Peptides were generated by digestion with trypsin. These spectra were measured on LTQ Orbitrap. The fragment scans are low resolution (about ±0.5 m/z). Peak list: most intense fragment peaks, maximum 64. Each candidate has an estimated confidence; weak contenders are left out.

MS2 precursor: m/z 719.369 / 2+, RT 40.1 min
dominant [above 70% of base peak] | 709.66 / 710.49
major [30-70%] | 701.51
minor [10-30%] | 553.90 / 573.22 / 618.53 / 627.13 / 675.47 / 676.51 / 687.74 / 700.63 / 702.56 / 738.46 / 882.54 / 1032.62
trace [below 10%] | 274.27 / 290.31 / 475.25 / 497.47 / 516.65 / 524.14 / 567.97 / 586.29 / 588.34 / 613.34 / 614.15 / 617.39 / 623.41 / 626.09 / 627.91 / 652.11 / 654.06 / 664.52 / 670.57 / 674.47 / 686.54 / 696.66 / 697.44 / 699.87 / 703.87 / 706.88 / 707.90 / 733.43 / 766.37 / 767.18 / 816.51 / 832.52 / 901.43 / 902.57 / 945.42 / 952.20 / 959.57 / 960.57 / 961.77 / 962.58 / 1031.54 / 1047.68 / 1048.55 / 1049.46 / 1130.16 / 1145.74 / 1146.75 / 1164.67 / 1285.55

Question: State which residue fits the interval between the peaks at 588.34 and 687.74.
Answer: The peaks are 99.40 apart, matching valine (V) with residue mass 99.07.

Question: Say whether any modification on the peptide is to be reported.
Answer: Yep: a heavy SILAC label on K12.

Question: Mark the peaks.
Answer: y2+ (290.31); b4-H2O+ (475.25); y10++ (573.22); y5+ (588.34); y6-NH3+ (670.57); y6+ (687.74); parent-H2O++ (710.49); b6-H2O+ (733.43); y7+ (816.51); b7-H2O+ (832.52); y8+ (945.42); b9-H2O+ (1031.54); y9+ (1032.62); y10+ (1145.74); b11+ (1285.55)

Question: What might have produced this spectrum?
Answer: EYLSEEVQAVHK[Label:13C(6)] - 0.99

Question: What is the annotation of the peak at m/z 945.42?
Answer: You are looking at y8+ at m/z 945.42, which corresponds to the last 8 residues (EEVQAVHK), charge 1+.

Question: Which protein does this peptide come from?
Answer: Ubiquitin carboxyl-terminal hydrolase 39 (Usp39, Q3TIX9), residues 481 to 492.

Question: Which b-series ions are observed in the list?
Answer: b11.